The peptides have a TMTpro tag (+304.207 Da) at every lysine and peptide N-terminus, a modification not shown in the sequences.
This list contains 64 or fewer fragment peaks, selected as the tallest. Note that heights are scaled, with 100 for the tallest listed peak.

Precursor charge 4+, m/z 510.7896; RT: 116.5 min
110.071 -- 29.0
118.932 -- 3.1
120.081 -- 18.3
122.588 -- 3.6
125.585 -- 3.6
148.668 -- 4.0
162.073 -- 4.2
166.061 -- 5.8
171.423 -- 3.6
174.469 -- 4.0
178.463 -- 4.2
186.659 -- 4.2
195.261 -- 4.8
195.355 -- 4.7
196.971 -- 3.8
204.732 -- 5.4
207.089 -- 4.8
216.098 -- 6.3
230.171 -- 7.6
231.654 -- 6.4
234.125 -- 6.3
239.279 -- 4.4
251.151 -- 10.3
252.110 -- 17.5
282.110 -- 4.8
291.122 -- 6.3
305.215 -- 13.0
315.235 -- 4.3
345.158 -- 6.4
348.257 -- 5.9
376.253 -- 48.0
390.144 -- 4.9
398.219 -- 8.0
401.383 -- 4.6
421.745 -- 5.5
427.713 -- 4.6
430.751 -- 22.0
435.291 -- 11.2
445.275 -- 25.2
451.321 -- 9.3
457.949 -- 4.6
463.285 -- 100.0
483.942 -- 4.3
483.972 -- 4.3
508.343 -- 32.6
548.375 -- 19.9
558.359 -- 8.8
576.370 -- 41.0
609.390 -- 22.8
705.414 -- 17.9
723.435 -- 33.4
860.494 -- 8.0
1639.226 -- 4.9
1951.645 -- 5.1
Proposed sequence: ASLENTFIHNTGK
Conf.: 99%
Modifications: only the fixed ones
Chemical formula: C78[13C]14H148N20[15N]4O27
Calculated mass: 2039.1297 Da
Mass error: -0.2 ppm
Explained intensity: 78%
Cleavages seen: 9 of 12
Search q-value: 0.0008
From protein: Receptor-type tyrosine-protein phosphatase zeta (Ptprz1, B9EKR1)
Protein positions: 88-100
Species: Mus musculus
Interpreted peaks: Imm-H at 110.071, Imm-F at 120.081, int. NT at 216.098, int. IH at 251.151, int. HN at 252.110, whole tag at 305.215, a1 at 348.257, b1 at 376.253, int. FIH at 398.219, y5-H2O++ at 421.745, y5++ at 430.751, a2 at 435.291, b2-H2O at 445.275, y1 at 451.321, b2 at 463.285, y2 at 508.343, a3 at 548.375, b3-H2O at 558.359, b3 at 576.370, y3 at 609.390, b4 at 705.414, y4 at 723.435, y5 at 860.494

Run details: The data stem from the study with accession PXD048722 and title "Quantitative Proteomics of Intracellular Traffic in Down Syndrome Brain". Sample from Mus musculus. Recorded for this sample: strain: Ts65Dn x B6C3F1 offspring; material: cerebral cortex synaptic fraction; extract: Triton-insoluble synaptic fraction. Peptides were produced with trypsin as the protease. Instrument used: Orbitrap Fusion.